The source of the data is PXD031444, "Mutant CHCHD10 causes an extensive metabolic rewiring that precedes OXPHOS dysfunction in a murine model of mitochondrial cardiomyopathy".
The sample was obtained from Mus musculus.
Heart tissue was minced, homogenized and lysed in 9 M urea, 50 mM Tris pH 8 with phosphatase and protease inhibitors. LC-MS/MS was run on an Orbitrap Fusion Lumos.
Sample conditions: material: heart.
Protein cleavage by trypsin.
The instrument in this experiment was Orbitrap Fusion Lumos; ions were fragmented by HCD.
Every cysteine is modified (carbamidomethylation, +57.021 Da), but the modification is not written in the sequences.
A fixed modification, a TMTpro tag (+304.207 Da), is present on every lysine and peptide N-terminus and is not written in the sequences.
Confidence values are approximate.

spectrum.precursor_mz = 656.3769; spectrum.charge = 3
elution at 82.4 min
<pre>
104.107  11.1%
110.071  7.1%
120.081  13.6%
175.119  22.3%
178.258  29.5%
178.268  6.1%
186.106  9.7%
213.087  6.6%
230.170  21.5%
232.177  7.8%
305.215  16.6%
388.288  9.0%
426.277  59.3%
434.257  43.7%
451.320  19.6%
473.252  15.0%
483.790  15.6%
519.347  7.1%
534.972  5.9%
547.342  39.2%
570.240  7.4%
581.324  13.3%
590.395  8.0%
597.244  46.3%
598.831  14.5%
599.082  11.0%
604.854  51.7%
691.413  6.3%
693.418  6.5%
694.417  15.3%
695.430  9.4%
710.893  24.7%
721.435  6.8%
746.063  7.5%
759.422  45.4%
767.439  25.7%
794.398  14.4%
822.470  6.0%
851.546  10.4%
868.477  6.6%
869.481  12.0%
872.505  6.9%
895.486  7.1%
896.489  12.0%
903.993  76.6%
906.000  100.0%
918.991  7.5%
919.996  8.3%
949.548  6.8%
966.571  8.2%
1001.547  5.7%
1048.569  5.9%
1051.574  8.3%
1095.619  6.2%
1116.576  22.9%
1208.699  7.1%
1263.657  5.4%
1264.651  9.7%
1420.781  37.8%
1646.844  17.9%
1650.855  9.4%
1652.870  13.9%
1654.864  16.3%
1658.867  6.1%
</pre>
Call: ELPDLEDLMKR (confidence 0.99)
PTMs: only the fixed ones; Molecular formula: C74[13C]14H149N17[15N]4O26S; Calculated mass: 1966.1054 Da; Matched intensity: 44%; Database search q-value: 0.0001; Neutral mass: 1966.109 Da
Peak identities: [(426.28, "y4²⁺"), (604.85, "y7²⁺"), (759.42, "b4"), (434.26, "b1"), (547.34, "b2"), (1420.78, "y9"), (767.44, "y10²⁺"), (710.89, "y9²⁺"), (1116.58, "b7"), (175.12, "y1"), (305.22, "cleaved tag"), (483.79, "y5²⁺"), (851.55, "y4"), (966.57, "y5"), (590.40, "y2-NH3"), (570.24, "PDLED internal"), (1208.70, "y7"), (519.35, "a2"), (872.51, "b5"), (949.55, "y5-NH3"), (721.44, "y3-NH3"), (213.09, "PD internal"), (1095.62, "y6"), (1001.55, "b6")]